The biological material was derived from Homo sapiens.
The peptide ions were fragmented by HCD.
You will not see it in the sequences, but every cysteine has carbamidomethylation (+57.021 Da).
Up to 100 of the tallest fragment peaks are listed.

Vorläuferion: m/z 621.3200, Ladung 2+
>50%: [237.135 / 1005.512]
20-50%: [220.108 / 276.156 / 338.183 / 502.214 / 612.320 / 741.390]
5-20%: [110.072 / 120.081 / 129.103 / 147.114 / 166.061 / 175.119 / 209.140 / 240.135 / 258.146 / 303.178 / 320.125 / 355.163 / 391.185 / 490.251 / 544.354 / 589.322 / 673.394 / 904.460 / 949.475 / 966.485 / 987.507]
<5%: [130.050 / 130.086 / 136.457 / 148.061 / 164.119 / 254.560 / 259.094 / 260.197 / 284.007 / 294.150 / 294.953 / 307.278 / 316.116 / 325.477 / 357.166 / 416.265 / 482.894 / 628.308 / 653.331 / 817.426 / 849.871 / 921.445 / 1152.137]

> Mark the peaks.
H immonium (110.07), y1-H2O (129.10), y1-NH3 (130.09), y1 (147.11), a2 (209.14), b2 (237.14), y2-H2O (258.15), y2 (276.16), b3 (338.18), y3 (391.19), y4 (490.25), y5 (589.32), p-H2O++ (612.32), b6 (653.33), y7 (817.43), y8 (904.46), b9 (966.49), y9-H2O (987.51), y9 (1005.51)

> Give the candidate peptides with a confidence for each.
  VHTSLDVVDEK | 90%

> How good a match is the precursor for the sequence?
From the calculated m/z, 621.3222, an error of -3.6 ppm follows.

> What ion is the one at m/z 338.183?
m/z 338.183 is identified as b3, representing the first 3 residues (VHT), charge 1+.